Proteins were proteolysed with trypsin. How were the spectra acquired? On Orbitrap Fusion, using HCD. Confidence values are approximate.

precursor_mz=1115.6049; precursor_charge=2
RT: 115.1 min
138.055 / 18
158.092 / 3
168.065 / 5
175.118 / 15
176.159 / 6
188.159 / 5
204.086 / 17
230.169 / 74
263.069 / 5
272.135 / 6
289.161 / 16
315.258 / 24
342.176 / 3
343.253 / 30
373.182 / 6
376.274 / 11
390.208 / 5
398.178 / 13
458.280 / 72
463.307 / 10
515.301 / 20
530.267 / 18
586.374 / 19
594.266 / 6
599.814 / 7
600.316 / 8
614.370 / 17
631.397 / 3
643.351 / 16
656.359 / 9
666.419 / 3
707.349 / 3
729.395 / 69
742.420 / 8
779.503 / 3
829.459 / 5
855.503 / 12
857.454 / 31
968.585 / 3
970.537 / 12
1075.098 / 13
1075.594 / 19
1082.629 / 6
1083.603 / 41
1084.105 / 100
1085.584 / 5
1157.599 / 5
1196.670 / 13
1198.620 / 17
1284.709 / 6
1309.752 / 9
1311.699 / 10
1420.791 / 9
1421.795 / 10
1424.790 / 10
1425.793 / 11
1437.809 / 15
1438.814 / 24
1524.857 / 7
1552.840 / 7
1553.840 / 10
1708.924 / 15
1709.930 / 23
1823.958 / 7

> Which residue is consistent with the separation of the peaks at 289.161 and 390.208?
A difference of 101.047 is observed; it matches threonine (T), residue mass 101.048.

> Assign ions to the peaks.
y_1 +R	175.118
y_2 +N	289.161
y_3 +T	390.208
y_5 +GM(ox)	594.266
y_6 +I	707.349
b_1 +(tmt)-I	343.253
b_2 +D	458.280
b_3 +G	515.301
b_4 +V	614.370
b_5 +D	729.395
b_6 +Q	857.454
b_7 +L	970.537
b_9 +NN	1198.620
b_10 +I	1311.699
b_11 +L	1424.790
y_1-NH3	158.092
y_2-NH3	272.135
y_3-NH3	373.182
y_5-CH4SO	530.267
y_6-CH4SO	643.351
y_7-CH4SO	742.420
y_8-CH4SO	855.503
y_9-CH4SO	968.585
y_10-CH4SO	1082.629
y_11-CH4SO	1196.670
y_12-CH4SO	1309.752
y_13-CH4SO	1437.809
y_14-CH4SO	1552.840
y_16-CH4SO	1708.924
b_15-NH3	1823.958
a_1	315.258
a_4	586.374
a_6	829.459
prec-CH4SO 2+	1083.603
int. LNN	342.176
intact tag	230.169
prec-CH4SO 2+ M+1	1084.105
b_11 M+1	1425.793
y_13-CH4SO M+1	1438.814
y_14-CH4SO M+1	1553.840
y_16-CH4SO M+1	1709.930

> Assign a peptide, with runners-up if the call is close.
(tmt)-IDGVDQLNNILVIGM(ox)TNR
Conf.: 0.99

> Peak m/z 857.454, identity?
The annotation at m/z 857.454 is b_6, which stands for the first 6 residues (IDGVDQ), charge 1+.

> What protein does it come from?
Vesicle-fusing ATPase 1 (comt, P46461), residues 358 to 375.

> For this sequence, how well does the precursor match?
The expected m/z is 1115.6068, making the error -1.7 ppm.